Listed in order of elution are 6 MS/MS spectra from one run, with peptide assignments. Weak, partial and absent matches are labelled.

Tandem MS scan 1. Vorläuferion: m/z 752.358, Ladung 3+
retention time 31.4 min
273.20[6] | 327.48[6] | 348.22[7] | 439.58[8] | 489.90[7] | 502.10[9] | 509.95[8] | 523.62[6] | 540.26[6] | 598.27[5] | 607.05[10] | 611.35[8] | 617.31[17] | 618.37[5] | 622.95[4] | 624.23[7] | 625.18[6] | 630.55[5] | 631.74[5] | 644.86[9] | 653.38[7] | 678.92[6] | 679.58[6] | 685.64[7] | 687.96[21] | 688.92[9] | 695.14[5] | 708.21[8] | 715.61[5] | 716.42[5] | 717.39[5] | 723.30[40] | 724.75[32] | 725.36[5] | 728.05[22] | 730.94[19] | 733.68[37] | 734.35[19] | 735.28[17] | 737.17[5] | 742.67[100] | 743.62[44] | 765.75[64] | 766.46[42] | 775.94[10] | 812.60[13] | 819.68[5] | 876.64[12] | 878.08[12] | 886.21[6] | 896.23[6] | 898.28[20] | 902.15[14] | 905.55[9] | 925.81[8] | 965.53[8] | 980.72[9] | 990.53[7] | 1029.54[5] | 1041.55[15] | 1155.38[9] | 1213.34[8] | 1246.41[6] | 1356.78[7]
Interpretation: M[+15.9949]KYGQVPGYGDYNFDIGGQK isolated at M+2, confident
Modified residues: oxidation on M1
Bond coverage: 6 of 19
Assigned peaks:
273.20[6] "none" | 327.48[6] "none" | 348.22[7] "none" | 439.58[8] "y8 2+ or b8 2+" | 489.90[7] "none" | 502.10[9] "y5" | 509.95[8] "none" | 523.62[6] "none" | 540.26[6] "b10-H2O 2+" | 598.27[5] "none" | 607.05[10] "b11 2+ or y11 2+" | 611.35[8] "none" | 617.31[17] "y6" | 618.37[5] "y6 isotope" | 622.95[4] "none" | 624.23[7] "b5" | 625.18[6] "none" | 630.55[5] "none" | 631.74[5] "none" | 644.86[9] "none" | 653.38[7] "none" | 678.92[6] "none" | 679.58[6] "none" | 685.64[7] "none" | 687.96[21] "none" | 688.92[9] "none" | 695.14[5] "none" | 708.21[8] "y13-H2O 2+" | 715.61[5] "none" | 716.42[5] "none" | 717.39[5] "none" | 723.30[40] "b6" | 724.75[32] "none" | 725.36[5] "none" | 728.05[22] "none" | 730.94[19] "none" | 733.68[37] "none" | 734.35[19] "none" | 735.28[17] "none" | 737.17[5] "none" | 742.67[100] "none" | 743.62[44] "none" | 765.75[64] "y14 2+" | 766.46[42] "none" | 775.94[10] "none" | 812.60[13] "none" | 819.68[5] "none" | 876.64[12] "b15 2+" | 878.08[12] "none" | 886.21[6] "none" | 896.23[6] "none" | 898.28[20] "none" | 902.15[14] "none" | 905.55[9] "none" | 925.81[8] "none" | 965.53[8] "none" | 980.72[9] "none" | 990.53[7] "none" | 1029.54[5] "none" | 1041.55[15] "y9" | 1155.38[9] "none" | 1213.34[8] "y11" | 1246.41[6] "none" | 1356.78[7] "none"

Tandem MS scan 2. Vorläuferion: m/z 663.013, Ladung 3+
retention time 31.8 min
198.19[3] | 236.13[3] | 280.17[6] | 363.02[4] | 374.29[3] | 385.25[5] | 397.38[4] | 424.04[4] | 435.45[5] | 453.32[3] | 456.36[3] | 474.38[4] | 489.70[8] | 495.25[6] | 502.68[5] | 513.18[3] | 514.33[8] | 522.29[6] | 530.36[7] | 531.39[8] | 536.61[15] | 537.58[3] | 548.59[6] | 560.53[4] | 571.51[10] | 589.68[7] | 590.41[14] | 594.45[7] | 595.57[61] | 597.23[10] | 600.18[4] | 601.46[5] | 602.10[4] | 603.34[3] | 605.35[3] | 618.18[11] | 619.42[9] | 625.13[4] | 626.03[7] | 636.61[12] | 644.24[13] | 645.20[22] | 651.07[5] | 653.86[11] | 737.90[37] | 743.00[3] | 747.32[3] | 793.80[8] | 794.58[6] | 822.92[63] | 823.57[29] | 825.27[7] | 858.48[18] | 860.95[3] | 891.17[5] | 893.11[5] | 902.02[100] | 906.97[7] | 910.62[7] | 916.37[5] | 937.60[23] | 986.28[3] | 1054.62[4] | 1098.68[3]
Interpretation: IASAGIANFAPLDEQN[+0.9840]AKR, likely; or IASAGIANFAPLDEQ[+0.9840]NAKR, unlikely
Too few site-determining ions to place the modification firmly.
Assigned peaks, assuming the first:
198.19[3] "none" | 236.13[3] "none" | 280.17[6] "none" | 363.02[4] "none" | 374.29[3] "y3" | 385.25[5] "none" | 397.38[4] "none" | 424.04[4] "none" | 435.45[5] "none" | 453.32[3] "none" | 456.36[3] "none" | 474.38[4] "none" | 489.70[8] "none" | 495.25[6] "b6-H2O" | 502.68[5] "none" | 513.18[3] "b6" | 514.33[8] "none" | 522.29[6] "none" | 530.36[7] "none" | 531.39[8] "none" | 536.61[15] "y9 2+" | 537.58[3] "none" | 548.59[6] "none" | 560.53[4] "none" | 571.51[10] "none" | 589.68[7] "none" | 590.41[14] "none" | 594.45[7] "none" | 595.57[61] "none" | 597.23[10] "none" | 600.18[4] "none" | 601.46[5] "none" | 602.10[4] "none" | 603.34[3] "none" | 605.35[3] "none" | 618.18[11] "none" | 619.42[9] "none" | 625.13[4] "none" | 626.03[7] "none" | 636.61[12] "y11-H2O 2+" | 644.24[13] "none" | 645.20[22] "y11 2+" | 651.07[5] "none" | 653.86[11] "none" | 737.90[37] "y13 2+" | 743.00[3] "none" | 747.32[3] "none" | 793.80[8] "none" | 794.58[6] "none" | 822.92[63] "y15 2+" | 823.57[29] "none" | 825.27[7] "none" | 858.48[18] "y16 2+" | 860.95[3] "none" | 891.17[5] "none" | 893.11[5] "none" | 902.02[100] "y17 2+" | 906.97[7] "b18 2+" | 910.62[7] "none" | 916.37[5] "b10" | 937.60[23] "y18 2+" | 986.28[3] "none" | 1054.62[4] "none" | 1098.68[3] "none"

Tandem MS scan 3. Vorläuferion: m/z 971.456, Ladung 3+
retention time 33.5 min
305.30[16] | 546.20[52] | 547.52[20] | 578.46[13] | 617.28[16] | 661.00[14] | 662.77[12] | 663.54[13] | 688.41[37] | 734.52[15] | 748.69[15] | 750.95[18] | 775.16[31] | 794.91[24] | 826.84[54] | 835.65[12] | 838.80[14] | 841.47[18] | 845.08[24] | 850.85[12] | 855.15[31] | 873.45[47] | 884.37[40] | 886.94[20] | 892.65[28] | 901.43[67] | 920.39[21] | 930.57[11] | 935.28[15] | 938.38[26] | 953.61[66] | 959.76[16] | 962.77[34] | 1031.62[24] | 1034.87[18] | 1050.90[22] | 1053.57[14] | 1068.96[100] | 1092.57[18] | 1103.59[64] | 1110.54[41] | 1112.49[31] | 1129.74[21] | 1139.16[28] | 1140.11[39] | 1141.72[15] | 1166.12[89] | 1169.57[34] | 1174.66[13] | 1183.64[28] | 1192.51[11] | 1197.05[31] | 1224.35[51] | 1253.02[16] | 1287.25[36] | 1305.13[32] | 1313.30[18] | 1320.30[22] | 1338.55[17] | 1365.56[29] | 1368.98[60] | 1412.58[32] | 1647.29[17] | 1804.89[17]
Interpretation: N[+0.9840]GQYIGKYQLSASYLNGDYSAANQER isolated at M+1, likely; or NGQYIGKYQLSASYLN[+0.9840]GDYSAANQER isolated at M+1, unlikely
Assigned peaks, assuming the first:
305.30[16] "none" | 546.20[52] "y4" | 547.52[20] "none" | 578.46[13] "none" | 617.28[16] "y5" | 661.00[14] "none" | 662.77[12] "b12 2+" | 663.54[13] "none" | 688.41[37] "y6" | 734.52[15] "none" | 748.69[15] "none" | 750.95[18] "y13 2+" | 775.16[31] "y7" | 794.91[24] "none" | 826.84[54] "none" | 835.65[12] "none" | 838.80[14] "none" | 841.47[18] "none" | 845.08[24] "none" | 850.85[12] "none" | 855.15[31] "none" | 873.45[47] "y16 2+" | 884.37[40] "none" | 886.94[20] "none" | 892.65[28] "none" | 901.43[67] "b16 2+" | 920.39[21] "y8-H2O" | 930.57[11] "none" | 935.28[15] "none" | 938.38[26] "y8" | 953.61[66] "none" | 959.76[16] "none" | 962.77[34] "none" | 1031.62[24] "none" | 1034.87[18] "none" | 1050.90[22] "none" | 1053.57[14] "b9 or y9" | 1068.96[100] "b19 2+" | 1092.57[18] "none" | 1103.59[64] "b20-H2O 2+" | 1110.54[41] "y10" | 1112.49[31] "b20 2+" | 1129.74[21] "none" | 1139.16[28] "b21-H2O 2+ or y20 2+" | 1140.11[39] "none" | 1141.72[15] "none" | 1166.12[89] "none" | 1169.57[34] "none" | 1174.66[13] "b22-H2O 2+" | 1183.64[28] "b22 2+" | 1192.51[11] "none" | 1197.05[31] "none" | 1224.35[51] "y11" | 1253.02[16] "none" | 1287.25[36] "none" | 1305.13[32] "none" | 1313.30[18] "none" | 1320.30[22] "none" | 1338.55[17] "none" | 1365.56[29] "none" | 1368.98[60] "b25 2+" | 1412.58[32] "none" | 1647.29[17] "none" | 1804.89[17] "none"

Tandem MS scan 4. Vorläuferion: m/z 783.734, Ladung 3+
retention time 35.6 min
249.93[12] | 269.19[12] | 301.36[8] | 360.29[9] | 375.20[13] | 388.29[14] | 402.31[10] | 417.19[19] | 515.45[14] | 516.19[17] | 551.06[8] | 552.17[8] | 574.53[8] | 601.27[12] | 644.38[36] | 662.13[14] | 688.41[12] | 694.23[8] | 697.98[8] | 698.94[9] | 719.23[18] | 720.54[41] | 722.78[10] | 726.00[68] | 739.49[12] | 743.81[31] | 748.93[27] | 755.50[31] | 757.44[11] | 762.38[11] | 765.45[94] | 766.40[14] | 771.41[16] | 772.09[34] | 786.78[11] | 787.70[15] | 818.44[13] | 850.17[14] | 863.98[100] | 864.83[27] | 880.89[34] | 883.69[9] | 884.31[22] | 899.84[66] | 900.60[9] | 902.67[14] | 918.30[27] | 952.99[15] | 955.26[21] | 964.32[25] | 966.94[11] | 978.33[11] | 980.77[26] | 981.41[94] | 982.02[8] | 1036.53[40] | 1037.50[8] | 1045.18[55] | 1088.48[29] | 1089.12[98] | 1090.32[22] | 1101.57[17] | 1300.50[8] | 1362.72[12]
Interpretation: TASQYAYLYSGIKN[+0.9840]ADAIVNGK isolated at M+1, probable
Modified residues: deamidation on N14
Bond coverage: 11 of 21
Assigned peaks:
249.93[12] "none" | 269.19[12] "none" | 301.36[8] "y6 2+" | 360.29[9] "none" | 375.20[13] "none" | 388.29[14] "b4" | 402.31[10] "none" | 417.19[19] "y4" | 515.45[14] "none" | 516.19[17] "none" | 551.06[8] "b5" | 552.17[8] "none" | 574.53[8] "none" | 601.27[12] "y6" | 644.38[36] "y13 2+" | 662.13[14] "none" | 688.41[12] "none" | 694.23[8] "none" | 697.98[8] "none" | 698.94[9] "none" | 719.23[18] "none" | 720.54[41] "none" | 722.78[10] "none" | 726.00[68] "y14 2+" | 739.49[12] "none" | 743.81[31] "none" | 748.93[27] "none" | 755.50[31] "none" | 757.44[11] "none" | 762.38[11] "none" | 765.45[94] "none" | 766.40[14] "none" | 771.41[16] "none" | 772.09[34] "none" | 786.78[11] "none" | 787.70[15] "none" | 818.44[13] "none" | 850.17[14] "none" | 863.98[100] "y16 2+" | 864.83[27] "none" | 880.89[34] "none" | 883.69[9] "none" | 884.31[22] "none" | 899.84[66] "y17 2+" | 900.60[9] "none" | 902.67[14] "y9" | 918.30[27] "none" | 952.99[15] "none" | 955.26[21] "none" | 964.32[25] "none" | 966.94[11] "b18 2+" | 978.33[11] "none" | 980.77[26] "none" | 981.41[94] "y18 2+" | 982.02[8] "none" | 1036.53[40] "none" | 1037.50[8] "none" | 1045.18[55] "y19 2+" | 1088.48[29] "y20 2+" | 1089.12[98] "none" | 1090.32[22] "none" | 1101.57[17] "b21 2+" | 1300.50[8] "none" | 1362.72[12] "none"

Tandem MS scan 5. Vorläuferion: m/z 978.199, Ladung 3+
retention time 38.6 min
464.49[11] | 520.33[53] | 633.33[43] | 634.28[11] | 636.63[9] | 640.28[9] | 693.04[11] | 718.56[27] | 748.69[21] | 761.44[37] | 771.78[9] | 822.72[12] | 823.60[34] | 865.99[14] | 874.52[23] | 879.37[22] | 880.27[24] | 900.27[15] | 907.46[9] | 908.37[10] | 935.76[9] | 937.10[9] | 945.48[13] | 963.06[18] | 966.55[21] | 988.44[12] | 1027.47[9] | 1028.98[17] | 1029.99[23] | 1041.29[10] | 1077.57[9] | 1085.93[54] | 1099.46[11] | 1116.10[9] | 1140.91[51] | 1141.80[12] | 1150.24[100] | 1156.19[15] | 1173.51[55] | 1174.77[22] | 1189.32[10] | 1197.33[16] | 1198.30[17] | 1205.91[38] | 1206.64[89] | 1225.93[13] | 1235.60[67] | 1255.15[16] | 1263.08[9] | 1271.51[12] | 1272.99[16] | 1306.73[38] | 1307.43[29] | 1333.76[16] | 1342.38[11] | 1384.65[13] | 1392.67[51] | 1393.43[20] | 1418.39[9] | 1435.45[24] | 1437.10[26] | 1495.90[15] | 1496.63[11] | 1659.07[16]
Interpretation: LNQIKASDGNIDLIYVGQNLQIGGSATK isolated at M+2, probable
Modified residues: none
Bond coverage: 13 of 27
Assigned peaks:
464.49[11] "b9 2+" | 520.33[53] "y6" | 633.33[43] "y7" | 634.28[11] "y7 isotope" | 636.63[9] "none" | 640.28[9] "none" | 693.04[11] "none" | 718.56[27] "y14 2+" | 748.69[21] "b14 2+" | 761.44[37] "y8" | 771.78[9] "none" | 822.72[12] "none" | 823.60[34] "none" | 865.99[14] "none" | 874.52[23] "y9" | 879.37[22] "b16 2+" | 880.27[24] "none" | 900.27[15] "none" | 907.46[9] "none" | 908.37[10] "none" | 935.76[9] "none" | 937.10[9] "none" | 945.48[13] "y18 2+" | 963.06[18] "b18-H2O 2+" | 966.55[21] "none" | 988.44[12] "y10" | 1027.47[9] "none" | 1028.98[17] "b19 2+" | 1029.99[23] "none" | 1041.29[10] "none" | 1077.57[9] "none" | 1085.93[54] "b20 2+" | 1099.46[11] "none" | 1116.10[9] "none" | 1140.91[51] "none" | 1141.80[12] "none" | 1150.24[100] "none" | 1156.19[15] "none" | 1173.51[55] "y12" | 1174.77[22] "none" | 1189.32[10] "none" | 1197.33[16] "b22-H2O 2+" | 1198.30[17] "none" | 1205.91[38] "none" | 1206.64[89] "b22 2+" | 1225.93[13] "none" | 1235.60[67] "none" | 1255.15[16] "none" | 1263.08[9] "b24 2+" | 1271.51[12] "none" | 1272.99[16] "none" | 1306.73[38] "b25 2+" | 1307.43[29] "none" | 1333.76[16] "none" | 1342.38[11] "b26 2+" | 1384.65[13] "none" | 1392.67[51] "b27 2+" | 1393.43[20] "none" | 1418.39[9] "none" | 1435.45[24] "none" | 1437.10[26] "none" | 1495.90[15] "b14" | 1496.63[11] "none" | 1659.07[16] "none"

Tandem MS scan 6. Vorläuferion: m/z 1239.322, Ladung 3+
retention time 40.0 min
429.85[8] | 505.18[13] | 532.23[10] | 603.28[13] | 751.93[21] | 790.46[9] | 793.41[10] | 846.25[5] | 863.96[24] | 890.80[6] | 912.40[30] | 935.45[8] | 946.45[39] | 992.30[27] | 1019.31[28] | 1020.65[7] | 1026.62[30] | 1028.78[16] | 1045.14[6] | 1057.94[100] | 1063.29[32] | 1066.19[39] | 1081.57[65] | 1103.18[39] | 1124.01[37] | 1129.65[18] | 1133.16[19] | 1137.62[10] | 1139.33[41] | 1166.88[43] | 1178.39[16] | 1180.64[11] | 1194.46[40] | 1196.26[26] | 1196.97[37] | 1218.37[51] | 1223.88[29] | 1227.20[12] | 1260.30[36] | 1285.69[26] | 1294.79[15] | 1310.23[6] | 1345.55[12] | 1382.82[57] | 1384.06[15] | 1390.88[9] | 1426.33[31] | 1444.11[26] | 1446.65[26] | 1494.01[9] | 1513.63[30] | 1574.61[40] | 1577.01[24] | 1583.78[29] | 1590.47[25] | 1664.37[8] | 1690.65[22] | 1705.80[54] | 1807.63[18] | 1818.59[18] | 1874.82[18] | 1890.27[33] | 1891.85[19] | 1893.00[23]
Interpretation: AGDTVWAYAQKYHVSVDKIAEAN[+0.9840]GLSNPNLIIAGK isolated at M+1, probable
Modified residues: deamidation on N23
Bond coverage: 9 of 34
Assigned peaks:
429.85[8] "none" | 505.18[13] "none" | 532.23[10] "b10 2+" | 603.28[13] "none" | 751.93[21] "none" | 790.46[9] "none" | 793.41[10] "none" | 846.25[5] "b8-H2O" | 863.96[24] "none" | 890.80[6] "none" | 912.40[30] "y18 2+" | 935.45[8] "b9" | 946.45[39] "b17 2+" | 992.30[27] "none" | 1019.31[28] "none" | 1020.65[7] "none" | 1026.62[30] "y10" | 1028.78[16] "none" | 1045.14[6] "none" | 1057.94[100] "none" | 1063.29[32] "y21 2+" | 1066.19[39] "none" | 1081.57[65] "none" | 1103.18[39] "none" | 1124.01[37] "none" | 1129.65[18] "none" | 1133.16[19] "none" | 1137.62[10] "none" | 1139.33[41] "none" | 1166.88[43] "b21 2+" | 1178.39[16] "none" | 1180.64[11] "none" | 1194.46[40] "none" | 1196.26[26] "none" | 1196.97[37] "y12" | 1218.37[51] "none" | 1223.88[29] "none" | 1227.20[12] "none" | 1260.30[36] "b23 2+" | 1285.69[26] "none" | 1294.79[15] "y13-NH3" | 1310.23[6] "none" | 1345.55[12] "b25 2+" | 1382.82[57] "y14" | 1384.06[15] "none" | 1390.88[9] "y26 2+" | 1426.33[31] "y27 2+" | 1444.11[26] "none" | 1446.65[26] "none" | 1494.01[9] "b28 2+ or y15-H2O" | 1513.63[30] "none" | 1574.61[40] "none" | 1577.01[24] "none" | 1583.78[29] "none" | 1590.47[25] "none" | 1664.37[8] "b31 2+" | 1690.65[22] "none" | 1705.80[54] "none" | 1807.63[18] "none" | 1818.59[18] "none" | 1874.82[18] "none" | 1890.27[33] "none" | 1891.85[19] "b17" | 1893.00[23] "b17 isotope"

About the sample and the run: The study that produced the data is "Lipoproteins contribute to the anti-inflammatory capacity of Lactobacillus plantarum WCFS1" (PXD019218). Source organism: Lactiplantibacillus plantarum WCFS1. Recorded for this sample: strain: WCFS1; material: culture supernatant proteins; medium: chemically defined medium; extract: TCA precipitation, SDS-PAGE gel slices; genotype: lgt deletion mutant; fraction: gel slice 1. Peptides were produced with trypsin as the protease. The instrument in this experiment was LTQ Orbitrap; ions were fragmented by CID. Fragments were measured at unit resolution, so match them within 0.5 m/z.